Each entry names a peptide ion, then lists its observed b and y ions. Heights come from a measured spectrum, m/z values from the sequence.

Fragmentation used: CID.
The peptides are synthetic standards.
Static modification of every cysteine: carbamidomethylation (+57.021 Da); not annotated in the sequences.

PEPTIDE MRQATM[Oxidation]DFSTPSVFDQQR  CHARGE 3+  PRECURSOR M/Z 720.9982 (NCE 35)
216.122 1 y3 2+
244.126 1 b4 2+
288.149 2 b2
294.650 1 b5 2+
303.178 3 y2
368.167 1 b6 2+
416.207 3 b3
425.681 2 b7 2+
431.236 5 y3
440.220 1 y7 2+
487.245 2 b4
488.746 100 y8 2+
499.215 21 b8 2+
539.270 14 y9 2+
542.731 6 b9 2+
546.263 24 y4
582.786 8 y10 2+
588.292 4 b5
593.255 30 b10 2+
641.781 5 b11 2+
656.320 6 y11 2+
693.331 68 y5
713.833 4 y12 2+
734.832 16 b13 2+
735.328 16 b6
787.351 3 y13 2+
792.400 12 y6
808.366 8 b14 2+
837.875 3 y14 2+
850.355 6 b7
865.879 6 b15 2+
873.394 3 y15 2+
879.432 7 y7
937.423 4 y16 2+
976.485 80 y8
993.938 3 b17 2+
997.423 10 b8
1015.473 1 y17 2+
1077.532 7 y9
1084.455 8 b9
1164.564 6 y10
1185.503 34 b10
1282.555 1 b11
1369.588 1 b12

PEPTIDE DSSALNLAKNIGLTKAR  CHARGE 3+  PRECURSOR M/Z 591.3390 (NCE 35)
175.119 4 y1
187.629 1 y3 2+
246.156 5 y2
290.098 2 b3
294.695 2 y5 2+
323.206 8 y6 2+
361.135 4 b4
374.251 11 y3
450.743 1 b9 2+
474.219 6 b5
475.299 37 y4
536.335 21 y10 2+
564.306 6 b11 2+
588.262 1 b6
588.383 1 y5
592.817 2 b12 2+
592.877 2 y11 2+
645.404 100 y6
649.899 63 y12 2+
699.883 4 b14 2+
701.346 7 b7
706.441 53 y13 2+
741.959 60 y14 2+
758.488 8 y7
763.930 1 b15 2+
772.384 5 b8
785.475 99 y15 2+
799.449 4 b16 2+
828.991 3 y16 2+
872.531 13 y8
900.479 5 b9
1000.626 3 y9
1014.521 18 b10
1071.663 3 y10
1127.605 3 b11
1184.627 4 b12
1184.747 4 y11
1297.711 1 b13
1298.790 1 y12
1398.759 1 b14
1411.874 1 y13
1597.891 1 b16

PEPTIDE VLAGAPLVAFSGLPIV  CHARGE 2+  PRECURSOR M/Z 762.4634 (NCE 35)
213.160 1 b2
231.170 1 y2
284.197 1 b3
328.223 47 y3
341.218 1 b4
412.255 15 b5
441.307 2 y4
498.329 4 y5
509.308 2 b6
585.361 19 y6
622.392 13 b7
721.461 97 b8
732.429 27 y7
792.498 24 b9
803.466 85 y8
902.535 12 y9
939.566 26 b10
1015.619 1 y10
1026.598 9 b11
1083.620 5 b12
1112.671 28 y11
1183.708 1 y12
1196.704 100 b13
1240.730 5 y13
1293.757 1 b14
1311.767 1 y14
1406.841 1 b15
1424.851 1 y15

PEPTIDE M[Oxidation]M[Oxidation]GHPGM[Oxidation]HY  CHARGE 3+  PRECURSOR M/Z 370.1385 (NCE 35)
182.081 19 y1
245.083 13 b4 2+
262.102 1 y4 2+
293.609 3 b5 2+
295.078 17 b2
310.628 99 y5 2+
322.120 20 b6 2+
352.100 100 b3
379.158 11 y6 2+
407.669 54 y7 2+
464.167 45 b8 2+
466.175 2 y3
481.186 9 y8 2+
489.158 51 b4
523.197 2 y4
620.250 11 y5
757.309 1 y6
790.268 1 b7

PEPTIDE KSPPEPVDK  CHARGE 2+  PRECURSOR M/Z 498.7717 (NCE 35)
147.113 3 y1
216.134 18 b2
262.140 4 y2
294.155 2 y5 2+
313.187 12 b3
318.671 1 b6 2+
342.682 4 y6 2+
361.208 2 y3
391.208 89 y7 2+
410.240 2 b4
425.719 8 b8 2+
434.724 27 y8 2+
458.261 21 y4
539.282 13 b5
587.304 5 y5
636.335 3 b6
684.356 20 y6
735.404 4 b7
781.409 100 y7
850.430 21 b8
868.441 73 y8

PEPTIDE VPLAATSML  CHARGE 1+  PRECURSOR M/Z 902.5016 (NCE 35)
263.142 1 y2
310.213 3 b3
350.174 2 y3
381.250 8 b4
451.222 2 y4
452.287 24 b5
522.259 3 y5
553.334 22 b6
593.296 9 y6
640.366 24 b7
706.380 3 y7
771.407 100 b8
803.433 9 y8

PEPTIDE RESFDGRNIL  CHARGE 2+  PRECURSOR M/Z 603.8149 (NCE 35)
245.186 2 y2
286.151 3 b2
318.143 1 b5 2+
344.193 2 y6 2+
359.229 2 y3
373.183 6 b3
417.727 1 y7 2+
424.704 14 b7 2+
461.243 1 y8 2+
481.726 21 b8 2+
515.330 2 y4
520.251 10 b4
525.764 1 y9 2+
538.268 51 b9 2+
572.352 100 y5
635.278 92 b5
687.378 11 y6
692.300 3 b6
834.447 2 y7
848.401 1 b7
921.479 6 y8
962.444 1 b8
1050.521 4 y9
1075.528 1 b9

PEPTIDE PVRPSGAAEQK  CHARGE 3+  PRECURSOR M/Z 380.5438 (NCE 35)
138.089 1 y2 2+
147.113 5 y1
177.118 1 b3 2+
197.128 1 b2
225.645 1 b4 2+
238.129 1 y4 2+
269.161 1 b5 2+
273.648 1 y5 2+
275.171 3 y2
302.158 2 y6 2+
333.190 14 b7 2+
345.674 3 y7 2+
353.230 5 b3
368.709 100 b8 2+
394.201 1 y8 2+
404.214 14 y3
433.230 4 b9 2+
472.251 6 y9 2+
475.251 6 y4
497.259 17 b10 2+
521.786 12 y10 2+
537.314 1 b5
546.288 1 y5
594.336 1 b6
603.310 1 y6
665.373 1 b7
690.342 1 y7
736.410 1 b8
865.453 1 b9

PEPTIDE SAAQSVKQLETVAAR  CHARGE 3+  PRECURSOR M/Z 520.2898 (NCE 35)
159.076 7 b2
159.100 7 y3 2+
175.119 11 y1
208.634 1 y4 2+
230.114 11 b3
246.156 18 y2
259.158 8 y5 2+
317.193 83 y3
323.680 3 y6 2+
336.687 1 b7 2+
358.172 15 b4
380.222 4 y7 2+
400.717 21 b8 2+
416.262 47 y4
444.251 8 y8 2+
445.204 6 b5
457.259 40 b9 2+
508.298 100 y9 2+
517.309 8 y5
521.780 1 b10 2+
544.273 15 b6
557.833 9 y10 2+
572.304 60 b11 2+
601.349 37 y11 2+
621.838 45 b12 2+
646.352 56 y6
657.357 43 b13 2+
665.378 22 y12 2+
672.367 9 b7
692.875 19 b14 2+
700.896 37 y13 2+
736.415 1 y14 2+
759.436 5 y7
800.426 27 b8
887.495 1 y8
913.510 12 b9
1015.589 1 y9
1042.553 6 b10
1114.658 1 y10
1143.600 1 b11

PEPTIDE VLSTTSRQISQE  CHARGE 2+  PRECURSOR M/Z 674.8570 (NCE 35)
213.160 5 b2
276.119 12 y2
300.192 4 b3
363.151 30 y3
373.214 1 b7 2+
401.239 3 b4
424.217 1 y7 2+
437.243 1 b8 2+
476.235 5 y4
493.785 4 b9 2+
502.287 3 b5
525.265 2 y9 2+
568.781 17 y10 2+
589.319 2 b6
601.330 32 b11 2+
604.294 6 y5
625.323 8 y11 2+
745.420 8 b7
760.395 6 y6
847.427 16 y7
873.479 13 b8
948.474 33 y8
986.563 100 b9
1049.522 8 y9
1073.595 30 b10
1136.554 24 y10
1201.654 3 b11
1249.638 1 y11